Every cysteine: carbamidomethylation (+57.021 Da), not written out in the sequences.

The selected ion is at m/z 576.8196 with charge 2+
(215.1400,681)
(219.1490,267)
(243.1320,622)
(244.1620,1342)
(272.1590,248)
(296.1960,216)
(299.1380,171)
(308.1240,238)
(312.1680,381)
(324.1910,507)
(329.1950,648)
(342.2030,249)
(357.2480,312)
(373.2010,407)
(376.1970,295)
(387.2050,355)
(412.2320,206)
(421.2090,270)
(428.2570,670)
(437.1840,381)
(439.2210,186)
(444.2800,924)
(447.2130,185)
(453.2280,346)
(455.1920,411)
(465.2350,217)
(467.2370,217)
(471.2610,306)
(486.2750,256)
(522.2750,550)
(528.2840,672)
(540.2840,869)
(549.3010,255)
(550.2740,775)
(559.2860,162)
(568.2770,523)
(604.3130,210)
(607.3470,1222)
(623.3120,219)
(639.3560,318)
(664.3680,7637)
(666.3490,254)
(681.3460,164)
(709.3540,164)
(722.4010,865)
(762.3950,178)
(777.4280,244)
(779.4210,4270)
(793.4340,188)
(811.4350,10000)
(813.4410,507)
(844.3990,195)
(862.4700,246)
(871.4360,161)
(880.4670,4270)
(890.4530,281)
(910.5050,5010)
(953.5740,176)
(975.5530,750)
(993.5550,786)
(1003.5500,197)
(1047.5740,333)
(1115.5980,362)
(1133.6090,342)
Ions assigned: {"811.4350": "y7", "664.3680": "y6", "910.5050": "y8", "244.1620": "y2", "607.3470": "y5", "444.2800": "y4", "215.1400": "a2", "528.2840": "b5-18", "243.1320": "b2", "324.1910": "b3-18", "455.1920": "int FGYS", "357.2480": "y3", "471.2610": "b4-18", "421.2090": "int GYSL", "342.2030": "b3", "308.1240": "int GYS", "793.4340": "y7-18", "709.3540": "b6"}
Shortlist:
1) ELVFGYSLPK: 0.99
Formula: C56H85N11O15
Calculated mass: 1151.6227 Da
Precursor mass error: +1.7 ppm
Explained intensity: 56%
Backbone bonds with an ion: 7 of 9
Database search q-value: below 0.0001
Source protein: SusC-like TonB-dependent receptor (Fjoh_2043, A5FI95)
Location: 956-965
Organism: Flavobacterium johnsoniae
Precursor neutral mass: 1151.625 Da
Residues the ladder does not order: E1-L2, P9-K10
Further peaks fit a co-eluting peptide: SALTGFFVGPR (2+, m/z 576.31): b3 272.1590, y3 329.1950, y6 722.4010, y7 779.4210, y8 880.4670, y9 993.5550

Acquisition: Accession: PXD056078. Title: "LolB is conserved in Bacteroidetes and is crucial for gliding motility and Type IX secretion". This sample is of Flavobacterium johnsoniae origin. Outer membrane fractions of Flavobacterium johnsoniae wild type and lolA1 or lolB1 deletion strains grown in rich CYE medium were compared by label-free proteomics. The aim was to see which outer membrane proteins and lipoproteins, especially gliding and Type IX secretion components, depend on LolA1 and LolB1. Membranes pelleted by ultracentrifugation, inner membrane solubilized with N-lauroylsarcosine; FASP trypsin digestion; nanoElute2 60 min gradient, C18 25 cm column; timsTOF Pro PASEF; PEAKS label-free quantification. The digestion used trypsin. These spectra were measured on timsTOF Pro.